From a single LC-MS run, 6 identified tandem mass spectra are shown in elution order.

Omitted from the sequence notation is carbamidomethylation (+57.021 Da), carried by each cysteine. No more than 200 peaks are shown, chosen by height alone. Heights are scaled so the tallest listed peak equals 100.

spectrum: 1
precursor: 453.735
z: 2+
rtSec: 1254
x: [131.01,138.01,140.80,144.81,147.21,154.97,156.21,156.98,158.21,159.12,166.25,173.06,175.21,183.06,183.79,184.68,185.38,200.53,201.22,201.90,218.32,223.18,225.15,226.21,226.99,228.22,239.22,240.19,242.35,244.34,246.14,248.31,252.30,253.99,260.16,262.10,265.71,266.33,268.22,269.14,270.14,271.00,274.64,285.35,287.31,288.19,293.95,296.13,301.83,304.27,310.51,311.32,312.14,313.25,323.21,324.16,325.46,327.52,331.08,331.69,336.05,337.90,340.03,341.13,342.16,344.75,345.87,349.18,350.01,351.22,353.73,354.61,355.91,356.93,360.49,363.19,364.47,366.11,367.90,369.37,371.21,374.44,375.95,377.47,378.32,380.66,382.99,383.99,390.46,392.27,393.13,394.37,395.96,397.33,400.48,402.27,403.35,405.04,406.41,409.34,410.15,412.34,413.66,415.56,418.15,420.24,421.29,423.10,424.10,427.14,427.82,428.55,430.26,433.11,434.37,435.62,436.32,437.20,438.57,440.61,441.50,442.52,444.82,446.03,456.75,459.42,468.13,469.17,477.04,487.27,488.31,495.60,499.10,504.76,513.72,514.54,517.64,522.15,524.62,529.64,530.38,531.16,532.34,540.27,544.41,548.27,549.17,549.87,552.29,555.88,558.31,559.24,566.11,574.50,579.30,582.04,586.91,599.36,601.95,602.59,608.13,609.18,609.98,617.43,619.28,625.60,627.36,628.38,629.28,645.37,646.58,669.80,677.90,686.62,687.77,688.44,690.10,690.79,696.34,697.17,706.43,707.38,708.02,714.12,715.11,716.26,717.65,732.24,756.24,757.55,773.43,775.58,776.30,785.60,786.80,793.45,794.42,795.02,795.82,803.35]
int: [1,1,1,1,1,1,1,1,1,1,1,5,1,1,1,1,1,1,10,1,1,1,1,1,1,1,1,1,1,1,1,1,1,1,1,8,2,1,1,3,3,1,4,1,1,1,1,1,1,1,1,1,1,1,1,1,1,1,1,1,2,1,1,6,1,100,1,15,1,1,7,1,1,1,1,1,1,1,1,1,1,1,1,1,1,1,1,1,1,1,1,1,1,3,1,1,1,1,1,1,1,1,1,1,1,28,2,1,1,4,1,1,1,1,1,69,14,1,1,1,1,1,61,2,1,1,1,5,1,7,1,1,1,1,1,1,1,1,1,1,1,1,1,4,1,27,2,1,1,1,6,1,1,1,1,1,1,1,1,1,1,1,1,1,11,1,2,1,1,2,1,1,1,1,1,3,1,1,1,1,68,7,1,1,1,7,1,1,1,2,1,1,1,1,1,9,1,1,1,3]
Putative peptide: LSSAQASSR
Certainty: 0.99
Marked peaks:
173.06 a(2)
201.22 b(2)
262.10 y(2)
270.14 b(3)-H2O
274.64 y(5)^2+
341.13 b(4)-H2O
344.75 y(7)-H2O^2+
349.18 y(3)
350.01 y(3) isotope
353.73 y(7)^2+
397.33 y(8)^2+
420.24 y(4)
421.29 y(4) isotope
444.82 parent-H2O^2+
469.17 b(5)-H2O
487.27 b(5)
488.31 b(5) isotope
540.27 b(6)-H2O
548.27 y(5)
549.17 y(5) isotope
558.31 b(6)
559.24 b(6) isotope
619.28 y(6)
627.36 b(7)-H2O
628.38 b(7)-H2O isotope
688.44 y(7)-H2O
706.43 y(7)
707.38 y(7) isotope
793.45 y(8)
794.42 y(8) isotope

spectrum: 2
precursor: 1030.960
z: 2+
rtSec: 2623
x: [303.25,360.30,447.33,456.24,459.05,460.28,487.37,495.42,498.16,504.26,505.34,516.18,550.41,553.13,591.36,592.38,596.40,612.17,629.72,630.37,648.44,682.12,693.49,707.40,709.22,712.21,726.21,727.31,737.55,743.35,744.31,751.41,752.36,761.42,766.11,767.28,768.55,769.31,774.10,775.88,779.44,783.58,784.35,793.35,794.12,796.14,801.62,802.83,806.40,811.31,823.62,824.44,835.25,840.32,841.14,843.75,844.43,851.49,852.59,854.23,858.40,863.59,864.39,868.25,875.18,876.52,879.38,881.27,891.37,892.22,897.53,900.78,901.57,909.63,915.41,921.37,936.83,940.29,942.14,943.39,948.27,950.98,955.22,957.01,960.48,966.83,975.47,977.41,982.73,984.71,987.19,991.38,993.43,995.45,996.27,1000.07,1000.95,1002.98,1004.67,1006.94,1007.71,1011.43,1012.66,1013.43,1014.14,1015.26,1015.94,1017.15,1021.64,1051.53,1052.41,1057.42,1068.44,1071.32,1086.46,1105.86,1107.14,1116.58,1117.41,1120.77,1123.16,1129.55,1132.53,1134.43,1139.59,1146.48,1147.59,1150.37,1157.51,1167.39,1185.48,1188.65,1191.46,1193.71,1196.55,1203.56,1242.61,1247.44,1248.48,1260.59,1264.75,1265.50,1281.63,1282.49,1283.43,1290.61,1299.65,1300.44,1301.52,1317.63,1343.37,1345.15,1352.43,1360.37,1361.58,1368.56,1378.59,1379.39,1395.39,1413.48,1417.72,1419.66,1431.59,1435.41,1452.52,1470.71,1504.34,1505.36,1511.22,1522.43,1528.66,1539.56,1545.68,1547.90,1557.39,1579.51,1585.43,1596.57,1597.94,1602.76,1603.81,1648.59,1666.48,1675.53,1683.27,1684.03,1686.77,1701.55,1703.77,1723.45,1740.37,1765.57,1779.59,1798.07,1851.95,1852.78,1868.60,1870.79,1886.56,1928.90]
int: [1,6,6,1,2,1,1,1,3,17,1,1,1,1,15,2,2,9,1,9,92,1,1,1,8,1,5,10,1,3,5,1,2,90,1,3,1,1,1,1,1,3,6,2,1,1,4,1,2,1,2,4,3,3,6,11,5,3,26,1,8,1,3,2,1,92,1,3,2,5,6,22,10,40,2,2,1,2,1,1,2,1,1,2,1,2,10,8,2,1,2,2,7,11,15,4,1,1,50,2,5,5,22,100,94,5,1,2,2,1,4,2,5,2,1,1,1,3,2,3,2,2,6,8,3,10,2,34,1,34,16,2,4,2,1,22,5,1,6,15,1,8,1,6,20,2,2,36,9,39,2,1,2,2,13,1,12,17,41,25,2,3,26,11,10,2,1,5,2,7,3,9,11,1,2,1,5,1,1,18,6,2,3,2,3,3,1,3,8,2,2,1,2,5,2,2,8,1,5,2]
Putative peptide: GWNTGNNGGGNGVDLGSGSGGAR
Certainty: 0.99
Marked peaks:
360.30 y(4)
447.33 y(5)
498.16 b(5)-H2O
504.26 y(6)
505.34 y(6) isotope
591.36 y(7)
592.38 y(7) isotope
612.17 b(6)-H2O
630.37 b(6)
648.44 y(8)
726.21 b(7)-H2O
727.31 b(7)-NH3
743.35 y(9)-H2O
744.31 b(7)
761.42 y(9)
784.35 b(8)-NH3
840.32 b(9)-H2O
852.59 y(20)^2+
858.40 b(9)
876.52 y(10)
909.63 y(21)^2+
915.41 b(10)
975.47 y(11)
1011.43 b(11)-H2O
1068.44 b(12)-H2O
1146.48 y(13)
1147.59 y(13) isotope
1185.48 b(13)
1203.56 y(14)
1242.61 y(15)-H2O
1260.59 y(15)
1282.49 b(14)-H2O
1283.43 b(14)-NH3
1299.65 y(16)-H2O
1300.44 b(14)
1301.52 b(14) isotope
1317.63 y(16)
1413.48 b(15)
1431.59 y(17)
1470.71 b(16)
1528.66 y(18)-NH3
1539.56 b(17)-H2O
1545.68 y(18)
1602.76 y(19)
1603.81 y(19) isotope
1703.77 y(20)

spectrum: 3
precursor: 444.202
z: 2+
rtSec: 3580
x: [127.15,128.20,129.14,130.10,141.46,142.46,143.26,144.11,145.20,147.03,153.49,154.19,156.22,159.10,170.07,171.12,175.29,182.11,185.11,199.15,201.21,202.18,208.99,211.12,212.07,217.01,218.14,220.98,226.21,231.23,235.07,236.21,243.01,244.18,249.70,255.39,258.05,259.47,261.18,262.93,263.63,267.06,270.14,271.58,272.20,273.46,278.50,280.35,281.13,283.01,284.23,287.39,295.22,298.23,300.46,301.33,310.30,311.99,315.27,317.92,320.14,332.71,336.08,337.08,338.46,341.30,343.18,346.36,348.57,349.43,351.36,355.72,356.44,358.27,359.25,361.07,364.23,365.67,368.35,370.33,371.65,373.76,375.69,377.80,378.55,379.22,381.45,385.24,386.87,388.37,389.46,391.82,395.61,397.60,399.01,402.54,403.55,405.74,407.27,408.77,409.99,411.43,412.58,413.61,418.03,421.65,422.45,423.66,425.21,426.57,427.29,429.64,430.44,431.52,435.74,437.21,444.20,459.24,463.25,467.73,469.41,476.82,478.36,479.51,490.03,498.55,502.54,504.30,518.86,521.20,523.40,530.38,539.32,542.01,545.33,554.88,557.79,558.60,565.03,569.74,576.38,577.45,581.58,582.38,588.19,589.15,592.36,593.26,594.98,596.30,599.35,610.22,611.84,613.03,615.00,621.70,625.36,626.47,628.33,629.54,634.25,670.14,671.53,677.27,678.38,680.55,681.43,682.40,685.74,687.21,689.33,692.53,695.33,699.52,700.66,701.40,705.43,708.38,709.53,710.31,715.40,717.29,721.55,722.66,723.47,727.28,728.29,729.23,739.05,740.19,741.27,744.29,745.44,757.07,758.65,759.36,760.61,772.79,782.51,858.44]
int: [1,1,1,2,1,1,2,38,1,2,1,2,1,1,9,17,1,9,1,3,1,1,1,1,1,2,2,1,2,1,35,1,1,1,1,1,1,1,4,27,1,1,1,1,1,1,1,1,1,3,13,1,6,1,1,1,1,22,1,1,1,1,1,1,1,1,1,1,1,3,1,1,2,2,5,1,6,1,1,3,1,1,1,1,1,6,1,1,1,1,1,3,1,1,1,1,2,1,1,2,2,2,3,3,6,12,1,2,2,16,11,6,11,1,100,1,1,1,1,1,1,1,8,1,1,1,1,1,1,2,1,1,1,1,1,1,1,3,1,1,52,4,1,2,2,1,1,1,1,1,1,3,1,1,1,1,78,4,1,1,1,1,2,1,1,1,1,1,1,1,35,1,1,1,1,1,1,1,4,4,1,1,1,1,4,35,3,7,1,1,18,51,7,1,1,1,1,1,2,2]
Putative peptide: DFFEMAK
Certainty: 0.85
Marked peaks:
235.07 a(2)
262.93 b(2)
409.99 b(3)
478.36 y(4)
479.51 y(4) isotope
625.36 y(5)
626.47 y(5) isotope
741.27 b(6)

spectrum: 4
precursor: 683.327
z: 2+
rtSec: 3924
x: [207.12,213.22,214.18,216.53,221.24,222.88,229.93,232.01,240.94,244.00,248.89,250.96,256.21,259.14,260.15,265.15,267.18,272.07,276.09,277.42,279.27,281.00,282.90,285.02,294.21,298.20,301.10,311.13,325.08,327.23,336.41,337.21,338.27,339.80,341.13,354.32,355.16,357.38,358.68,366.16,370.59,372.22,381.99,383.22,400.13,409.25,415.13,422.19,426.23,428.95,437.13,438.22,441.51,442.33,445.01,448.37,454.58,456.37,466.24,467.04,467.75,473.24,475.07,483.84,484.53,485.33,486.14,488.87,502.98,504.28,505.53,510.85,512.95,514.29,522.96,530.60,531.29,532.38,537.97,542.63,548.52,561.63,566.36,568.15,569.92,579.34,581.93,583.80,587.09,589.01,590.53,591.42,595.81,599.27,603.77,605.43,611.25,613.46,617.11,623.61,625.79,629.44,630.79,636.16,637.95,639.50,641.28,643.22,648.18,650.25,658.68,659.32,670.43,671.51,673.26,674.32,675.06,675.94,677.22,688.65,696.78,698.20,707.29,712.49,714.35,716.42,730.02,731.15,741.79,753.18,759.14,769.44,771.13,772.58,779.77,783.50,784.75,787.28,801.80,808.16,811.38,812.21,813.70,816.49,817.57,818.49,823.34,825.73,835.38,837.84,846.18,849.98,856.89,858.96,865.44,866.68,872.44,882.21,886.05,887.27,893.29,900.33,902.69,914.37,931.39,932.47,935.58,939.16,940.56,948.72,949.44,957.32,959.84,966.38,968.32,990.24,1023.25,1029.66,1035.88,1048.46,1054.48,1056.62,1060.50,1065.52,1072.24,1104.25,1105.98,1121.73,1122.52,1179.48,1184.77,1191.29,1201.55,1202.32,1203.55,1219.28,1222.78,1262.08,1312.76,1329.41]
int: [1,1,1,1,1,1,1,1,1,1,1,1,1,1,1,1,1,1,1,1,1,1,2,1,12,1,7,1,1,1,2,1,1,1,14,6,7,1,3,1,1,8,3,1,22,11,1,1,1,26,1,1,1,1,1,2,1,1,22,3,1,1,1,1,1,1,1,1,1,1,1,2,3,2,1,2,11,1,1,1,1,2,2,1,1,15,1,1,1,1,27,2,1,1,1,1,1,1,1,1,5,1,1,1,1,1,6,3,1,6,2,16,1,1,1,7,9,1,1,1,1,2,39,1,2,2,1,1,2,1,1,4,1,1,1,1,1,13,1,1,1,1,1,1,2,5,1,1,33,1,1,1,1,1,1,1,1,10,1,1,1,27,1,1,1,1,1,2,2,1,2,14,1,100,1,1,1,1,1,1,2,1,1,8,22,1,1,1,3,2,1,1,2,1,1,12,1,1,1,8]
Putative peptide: DAGGVMQGALGDFK
Certainty: 0.99
Marked peaks:
294.21 y(2)
301.10 b(4)
354.32 y(7)^2+
372.22 a(5)
381.99 b(5)-H2O
400.13 b(5)
409.25 y(3)
466.24 y(4)
467.04 y(4) isotope
531.29 b(6)
532.38 b(6) isotope
579.34 y(5)
590.53 y(12)^2+
625.79 y(13)^2+
641.28 b(7)-H2O
650.25 y(6)
659.32 b(7)
674.32 parent-H2O^2+
698.20 b(8)-H2O
707.29 y(7)
769.44 b(9)-H2O
787.28 b(9)
818.49 y(8)-NH3
835.38 y(8)
882.21 b(10)-H2O
900.33 b(10)
940.56 b(11)-NH3
957.32 b(11)
966.38 y(9)
1065.52 y(10)
1072.24 b(12)
1122.52 y(11)
1179.48 y(12)
1201.55 b(13)-H2O
1219.28 b(13)

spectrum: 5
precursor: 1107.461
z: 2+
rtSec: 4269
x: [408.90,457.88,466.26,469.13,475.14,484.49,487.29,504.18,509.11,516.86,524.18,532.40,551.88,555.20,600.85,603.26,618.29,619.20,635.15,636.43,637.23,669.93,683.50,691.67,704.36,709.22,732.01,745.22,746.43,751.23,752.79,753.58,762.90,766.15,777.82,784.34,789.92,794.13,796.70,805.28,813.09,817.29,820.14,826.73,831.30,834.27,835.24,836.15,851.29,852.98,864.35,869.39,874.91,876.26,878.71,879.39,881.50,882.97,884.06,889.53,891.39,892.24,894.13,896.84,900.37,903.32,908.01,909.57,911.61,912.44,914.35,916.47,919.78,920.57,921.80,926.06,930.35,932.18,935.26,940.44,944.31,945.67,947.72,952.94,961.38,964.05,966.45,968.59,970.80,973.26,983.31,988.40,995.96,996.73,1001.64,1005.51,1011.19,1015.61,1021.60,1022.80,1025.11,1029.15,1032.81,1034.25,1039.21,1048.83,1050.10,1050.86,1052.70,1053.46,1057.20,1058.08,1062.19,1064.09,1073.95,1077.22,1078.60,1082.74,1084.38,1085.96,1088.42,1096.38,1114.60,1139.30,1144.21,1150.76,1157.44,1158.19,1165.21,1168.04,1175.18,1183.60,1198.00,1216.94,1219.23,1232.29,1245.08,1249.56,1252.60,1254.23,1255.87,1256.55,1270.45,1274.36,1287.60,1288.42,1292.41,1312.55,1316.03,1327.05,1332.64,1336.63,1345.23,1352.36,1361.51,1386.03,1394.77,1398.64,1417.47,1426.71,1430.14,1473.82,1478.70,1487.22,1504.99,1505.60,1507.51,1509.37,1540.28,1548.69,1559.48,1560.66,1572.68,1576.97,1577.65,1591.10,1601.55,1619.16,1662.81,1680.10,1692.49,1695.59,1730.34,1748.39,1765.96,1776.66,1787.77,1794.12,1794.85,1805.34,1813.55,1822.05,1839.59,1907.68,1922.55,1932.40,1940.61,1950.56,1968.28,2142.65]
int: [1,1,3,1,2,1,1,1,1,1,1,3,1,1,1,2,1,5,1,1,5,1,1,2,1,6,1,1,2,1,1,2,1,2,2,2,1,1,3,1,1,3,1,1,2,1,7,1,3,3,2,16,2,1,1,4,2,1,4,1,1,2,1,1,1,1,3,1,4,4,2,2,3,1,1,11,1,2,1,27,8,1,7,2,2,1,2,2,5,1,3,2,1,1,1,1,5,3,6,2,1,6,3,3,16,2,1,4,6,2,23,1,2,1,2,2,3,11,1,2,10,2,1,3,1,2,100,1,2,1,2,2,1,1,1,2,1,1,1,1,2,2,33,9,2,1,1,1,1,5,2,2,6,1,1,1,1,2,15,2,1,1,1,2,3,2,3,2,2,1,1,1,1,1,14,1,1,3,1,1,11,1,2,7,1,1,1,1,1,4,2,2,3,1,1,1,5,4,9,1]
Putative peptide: ICTFDCFIGCACNEGYVK
Certainty: 0.99
Marked peaks:
466.26 y(4)
619.20 b(5)-H2O
637.23 b(5)
709.22 y(6)
851.29 y(7)-H2O
869.39 y(7)
926.06 b(7)-H2O
940.44 y(8)
944.31 b(7)
970.80 y(16)^2+
1039.21 b(8)-H2O
1050.86 y(17)^2+
1057.20 b(8)
1058.08 b(8) isotope
1096.38 b(9)-H2O
1139.30 y(10)-H2O
1157.44 y(10)
1270.45 y(11)
1274.36 b(10)
1345.23 b(11)
1417.47 y(12)
1505.60 b(12)
1577.65 y(13)
1692.49 y(14)
1748.39 b(14)
1839.59 y(15)
1950.56 b(16)-H2O
1968.28 b(16)

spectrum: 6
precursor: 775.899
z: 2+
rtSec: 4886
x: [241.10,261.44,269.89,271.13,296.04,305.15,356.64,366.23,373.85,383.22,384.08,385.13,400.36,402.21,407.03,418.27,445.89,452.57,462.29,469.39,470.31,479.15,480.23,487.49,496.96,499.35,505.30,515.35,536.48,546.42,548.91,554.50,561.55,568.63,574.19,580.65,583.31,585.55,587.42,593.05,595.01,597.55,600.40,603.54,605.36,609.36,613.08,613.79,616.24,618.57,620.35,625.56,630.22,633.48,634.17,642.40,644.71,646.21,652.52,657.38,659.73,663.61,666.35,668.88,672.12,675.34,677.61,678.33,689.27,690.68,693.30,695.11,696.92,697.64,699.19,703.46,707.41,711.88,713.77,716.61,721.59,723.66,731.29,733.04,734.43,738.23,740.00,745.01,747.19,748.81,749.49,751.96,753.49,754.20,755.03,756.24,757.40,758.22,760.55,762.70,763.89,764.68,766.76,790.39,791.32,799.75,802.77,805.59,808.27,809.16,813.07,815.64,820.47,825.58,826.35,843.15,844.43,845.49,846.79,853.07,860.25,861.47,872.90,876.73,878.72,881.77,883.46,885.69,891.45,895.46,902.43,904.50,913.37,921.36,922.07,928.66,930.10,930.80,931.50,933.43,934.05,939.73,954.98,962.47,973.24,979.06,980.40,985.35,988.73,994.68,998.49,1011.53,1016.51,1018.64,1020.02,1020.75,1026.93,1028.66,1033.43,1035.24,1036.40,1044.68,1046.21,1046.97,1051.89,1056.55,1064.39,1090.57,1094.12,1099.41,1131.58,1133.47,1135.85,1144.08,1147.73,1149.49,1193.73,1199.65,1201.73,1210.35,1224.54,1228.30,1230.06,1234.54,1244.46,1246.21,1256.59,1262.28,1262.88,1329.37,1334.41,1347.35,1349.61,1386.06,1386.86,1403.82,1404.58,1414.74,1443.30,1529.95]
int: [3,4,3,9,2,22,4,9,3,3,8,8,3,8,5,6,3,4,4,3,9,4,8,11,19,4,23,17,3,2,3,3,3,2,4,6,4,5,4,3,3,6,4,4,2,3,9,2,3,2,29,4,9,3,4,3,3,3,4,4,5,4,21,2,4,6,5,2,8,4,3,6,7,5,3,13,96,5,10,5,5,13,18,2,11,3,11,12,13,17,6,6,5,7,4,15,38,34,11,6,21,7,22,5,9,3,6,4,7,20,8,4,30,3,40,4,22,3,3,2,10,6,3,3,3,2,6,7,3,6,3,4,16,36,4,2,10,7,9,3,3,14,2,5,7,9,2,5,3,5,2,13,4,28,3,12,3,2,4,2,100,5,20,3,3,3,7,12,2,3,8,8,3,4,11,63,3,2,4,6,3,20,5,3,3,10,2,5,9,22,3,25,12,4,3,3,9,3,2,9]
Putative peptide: SNSLLDTLSDSITGK
Certainty: 0.99
Marked peaks:
271.13 b(3)-H2O
305.15 y(3)
384.08 b(4)-H2O
402.21 b(4)
418.27 y(4)
505.30 y(5)
515.35 b(5)
613.08 b(6)-NH3
620.35 y(6)
630.22 b(6)
689.27 y(7)-H2O
707.41 y(7)
731.29 b(7)
766.76 parent-H2O^2+
820.47 y(8)
826.35 b(8)-H2O
844.43 b(8)
845.49 b(8) isotope
913.37 b(9)-H2O
921.36 y(9)
931.50 b(9)
1036.40 y(10)
1131.58 y(11)-H2O
1133.47 b(11)
1149.49 y(11)
1262.88 y(12)
1349.61 y(13)
1404.58 b(14)

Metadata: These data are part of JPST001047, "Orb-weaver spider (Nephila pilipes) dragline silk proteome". Species sampled: Nephila pilipes. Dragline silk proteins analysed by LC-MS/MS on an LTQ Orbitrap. The sample: material: dragline silk. The peptides come from proteins digested with trypsin. The mass spectrometer was LTQ Orbitrap. Low-resolution MS/MS; allow 0.5 m/z on fragment masses.